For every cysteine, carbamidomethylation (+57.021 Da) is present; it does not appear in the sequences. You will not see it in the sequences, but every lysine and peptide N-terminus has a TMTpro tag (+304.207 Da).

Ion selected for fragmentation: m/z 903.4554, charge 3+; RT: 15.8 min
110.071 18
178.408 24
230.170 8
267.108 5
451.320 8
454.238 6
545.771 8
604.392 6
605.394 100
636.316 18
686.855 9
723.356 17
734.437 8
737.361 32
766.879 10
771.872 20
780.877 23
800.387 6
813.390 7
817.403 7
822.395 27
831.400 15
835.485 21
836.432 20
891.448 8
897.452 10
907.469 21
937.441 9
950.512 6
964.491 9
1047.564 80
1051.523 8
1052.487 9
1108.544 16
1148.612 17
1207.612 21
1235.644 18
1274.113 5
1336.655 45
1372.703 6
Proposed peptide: SEDSIAGSGVEHSTPDTEPGK (confidence 99%)
Modifications: only the fixed ones; Theoretical neutral mass: 2707.3434 Da; Intensity explained: 84%; Bond coverage: 16 of 20; Protein match: A-kinase anchor protein 12 (AKAP12, Q02952); Protein positions: 780-800; Residues the ladder does not order: S1-D3, S4-I5, P19-G20
Ion assignments: 451.320 = y1 | 605.394 = y3 | 734.437 = y4 | 835.485 = y5 | 950.512 = y6 | 1047.564 = y7 | 1148.612 = y8 | 1235.644 = y9 | 1372.703 = y10 | 686.855 = y10++ | 636.316 = b3 | 836.432 = b5 | 907.469 = b6 | 964.491 = b7 | 1051.523 = b8 | 1108.544 = b9 | 1207.612 = b10 | 1336.655 = b11 | 737.361 = b12++ | 780.877 = b13++ | 831.400 = b14++ | 937.441 = b16++ | 1052.487 = b18++ | 771.872 = b13-H2O++ | 822.395 = b14-H2O++ | 897.452 = precursor-H2O+++ | 267.108 = internal EH | 110.071 = imm(H)

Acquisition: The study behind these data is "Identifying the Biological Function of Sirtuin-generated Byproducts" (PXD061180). The sample comes from Homo sapiens. Sample conditions: strain: HCT116; material: cell lysate; extract: soluble fraction after 48-58 °C heat gradient; multiplexed treatments: water control, O-acetyl-ADP-ribose, ADP-ribose, nicotinamide, NAD, AMP (1 mM each). Proteolysis was carried out with trypsin. Instrument and fragmentation method: Orbitrap Fusion Lumos, HCD.